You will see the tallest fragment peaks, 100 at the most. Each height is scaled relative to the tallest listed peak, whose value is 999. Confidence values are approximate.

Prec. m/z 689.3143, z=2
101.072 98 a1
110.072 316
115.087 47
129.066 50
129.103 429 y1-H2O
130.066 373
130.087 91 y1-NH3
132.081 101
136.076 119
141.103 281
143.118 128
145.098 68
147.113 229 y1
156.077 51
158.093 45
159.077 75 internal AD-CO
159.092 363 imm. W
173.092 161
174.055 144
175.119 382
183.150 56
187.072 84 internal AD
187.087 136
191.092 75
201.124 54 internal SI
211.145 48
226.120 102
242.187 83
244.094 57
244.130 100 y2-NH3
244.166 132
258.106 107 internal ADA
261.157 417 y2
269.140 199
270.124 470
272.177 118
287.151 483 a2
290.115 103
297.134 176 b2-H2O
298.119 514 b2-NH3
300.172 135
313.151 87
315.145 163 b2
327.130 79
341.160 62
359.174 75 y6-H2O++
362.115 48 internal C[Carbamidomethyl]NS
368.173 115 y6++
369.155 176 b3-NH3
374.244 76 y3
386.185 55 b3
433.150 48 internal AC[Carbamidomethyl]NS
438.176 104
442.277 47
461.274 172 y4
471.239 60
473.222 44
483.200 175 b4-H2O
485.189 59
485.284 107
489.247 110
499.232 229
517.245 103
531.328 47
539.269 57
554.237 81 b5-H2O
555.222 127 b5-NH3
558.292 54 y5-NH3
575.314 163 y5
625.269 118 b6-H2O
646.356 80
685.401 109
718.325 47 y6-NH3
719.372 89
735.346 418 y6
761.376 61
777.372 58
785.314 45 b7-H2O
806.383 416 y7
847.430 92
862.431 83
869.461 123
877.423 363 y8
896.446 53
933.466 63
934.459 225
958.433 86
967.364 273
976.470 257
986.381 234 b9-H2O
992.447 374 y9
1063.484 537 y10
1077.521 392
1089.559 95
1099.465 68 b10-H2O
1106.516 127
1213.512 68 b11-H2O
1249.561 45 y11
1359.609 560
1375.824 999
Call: QWADAAC[Carbamidomethyl]NSINK
Posterior probability: 99%
Not ruled out: n/a
Molecular formula: C57H88N18O20S
Precursor error: -0.2 ppm
Bond coverage: 11 of 11
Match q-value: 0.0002
Source protein: Oligopeptide-binding protein OppA (oppA2, A0ABY3YZP0)
Residues: 395-406

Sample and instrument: The sample derives from Streptomyces rimosus subsp. rimosus. Conditions of this sample: material: cells. Digestion: trypsin. The peptides were measured on Q Exactive HF. Fragment m/z values are singly charged equivalents where a charge could be assigned, and as recorded otherwise.